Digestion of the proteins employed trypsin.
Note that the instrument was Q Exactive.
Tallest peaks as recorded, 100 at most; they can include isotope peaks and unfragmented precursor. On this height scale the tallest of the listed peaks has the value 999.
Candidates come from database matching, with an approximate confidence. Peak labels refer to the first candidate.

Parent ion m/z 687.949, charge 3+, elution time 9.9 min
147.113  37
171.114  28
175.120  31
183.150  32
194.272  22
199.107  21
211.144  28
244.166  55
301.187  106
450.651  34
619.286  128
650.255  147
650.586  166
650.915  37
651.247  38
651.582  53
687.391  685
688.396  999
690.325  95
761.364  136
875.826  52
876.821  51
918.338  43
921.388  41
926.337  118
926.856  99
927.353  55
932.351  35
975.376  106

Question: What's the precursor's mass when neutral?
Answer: The neutral mass is 2060.825 Da, from (m/z − 1.00728) × 3.

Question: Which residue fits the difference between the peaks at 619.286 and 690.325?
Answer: The observed gap, 71.039, agrees with the residue mass of alanine (A), 71.037.

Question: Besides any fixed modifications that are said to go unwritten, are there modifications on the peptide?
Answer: Yes, record carbamidomethylation on C5, carbamidomethylation on C6, carbamidomethylation on C10 and carbamidomethylation on C14.

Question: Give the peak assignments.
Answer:
  650.59 y17^3+i
  650.26 y17^3
  761.36 y8
  619.29 y6
  301.19 y3
  690.33 y7
  244.17 y2
  875.83 y15^2
  921.39 y9
  147.11 y1
  183.15 a2
  171.11 PT-28 internal
  211.14 b2
  199.11 PT internal

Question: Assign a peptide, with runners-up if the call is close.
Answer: {"LPTDC[Carbamidomethyl]C[Carbamidomethyl]HEQC[Carbamidomethyl]AAGC[Carbamidomethyl]TGPK": "secure, 99%"}